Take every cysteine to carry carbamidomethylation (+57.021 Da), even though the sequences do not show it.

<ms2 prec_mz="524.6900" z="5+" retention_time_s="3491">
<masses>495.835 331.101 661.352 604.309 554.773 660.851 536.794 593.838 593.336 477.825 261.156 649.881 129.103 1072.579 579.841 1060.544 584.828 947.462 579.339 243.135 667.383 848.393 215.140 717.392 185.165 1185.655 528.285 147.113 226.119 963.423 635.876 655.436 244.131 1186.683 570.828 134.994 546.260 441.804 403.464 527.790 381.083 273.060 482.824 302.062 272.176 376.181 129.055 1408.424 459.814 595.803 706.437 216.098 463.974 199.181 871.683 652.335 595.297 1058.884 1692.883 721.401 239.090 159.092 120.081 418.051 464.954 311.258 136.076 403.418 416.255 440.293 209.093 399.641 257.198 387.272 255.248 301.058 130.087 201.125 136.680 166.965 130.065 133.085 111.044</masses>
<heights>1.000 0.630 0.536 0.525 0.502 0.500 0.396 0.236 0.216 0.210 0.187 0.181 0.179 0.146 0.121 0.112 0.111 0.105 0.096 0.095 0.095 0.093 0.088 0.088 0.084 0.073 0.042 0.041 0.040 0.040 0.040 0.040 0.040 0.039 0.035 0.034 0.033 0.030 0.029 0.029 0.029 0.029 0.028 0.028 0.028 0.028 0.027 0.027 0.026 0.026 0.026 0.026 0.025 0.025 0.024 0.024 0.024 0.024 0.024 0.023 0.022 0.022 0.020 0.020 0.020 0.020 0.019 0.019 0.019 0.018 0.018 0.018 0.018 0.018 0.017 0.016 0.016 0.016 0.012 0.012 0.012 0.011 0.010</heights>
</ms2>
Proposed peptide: KKVWINTSDIILVGLRDYQDNK with an M+1 precursor [very likely]
Formula: C118H192N32O35
Annotation:
ion	m/z
y1	147.113
y2	261.156
y3	376.181
y9++	554.773
y10++	604.309
y11++	660.851
y12++	717.392
b2	257.198
b2++	129.103
b5	655.436
b9	1072.579
b9++	536.794
b10	1185.655
b10++	593.336
b11++	649.881
y1-NH3	130.087
y2-NH3	244.131
y9-NH3++	546.260
y10-H2O++	595.297
y11-NH3++	652.335
b9-H2O++	527.790
b9-NH3++	528.285
b10-NH3++	584.828
int. NT	216.098
immonium Y	136.076
immonium W	159.092
b10++ isotope	593.838
y10-H2O++ isotope	595.803
y11++ isotope	661.352

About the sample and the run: The sample was taken from Homo sapiens. Proteolysis: trypsin. Ion dissociation was performed by HCD.